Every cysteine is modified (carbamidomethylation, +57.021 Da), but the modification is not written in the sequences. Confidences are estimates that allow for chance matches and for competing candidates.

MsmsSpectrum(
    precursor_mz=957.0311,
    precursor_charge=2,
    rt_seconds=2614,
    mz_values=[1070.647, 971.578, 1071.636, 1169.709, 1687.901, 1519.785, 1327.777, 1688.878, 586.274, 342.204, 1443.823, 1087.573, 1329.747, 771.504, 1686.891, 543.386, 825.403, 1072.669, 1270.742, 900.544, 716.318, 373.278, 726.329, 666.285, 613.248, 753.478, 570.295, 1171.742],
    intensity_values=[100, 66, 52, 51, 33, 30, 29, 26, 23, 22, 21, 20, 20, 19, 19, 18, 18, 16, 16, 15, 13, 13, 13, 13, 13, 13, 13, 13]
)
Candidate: ILDEDGTVVAEVEGLLLK, 99%
Molecular formula: C85H145N19O30; Calculated monoisotopic mass: 1912.0405 Da; Cleavages seen: 11 of 17; Protein's organism: Myxococcus xanthus; Measured neutral mass: 1912.048 Da
Peak labels: 1070.647 is y10, 971.578 is y9, 1169.709 is y11, 1687.901 is y16 isotope, 1327.777 is y13, 586.274 is b5, 342.204 is b3, 771.504 is y7, 1686.891 is y16, 543.386 is y5, 825.403 is b8-H2O, 1270.742 is y12, 900.544 is y8, 373.278 is y3, 726.329 is b7-H2O, 753.478 is y7-H2O

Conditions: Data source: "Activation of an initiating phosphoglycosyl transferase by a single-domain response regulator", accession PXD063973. Organism of origin: Myxococcus xanthus DK 1622. Recorded for this sample: strain: DK1622 background; material: cells. The digesting enzyme was trypsin. The spectra come from Orbitrap Exploris 480, and fragmentation was by HCD.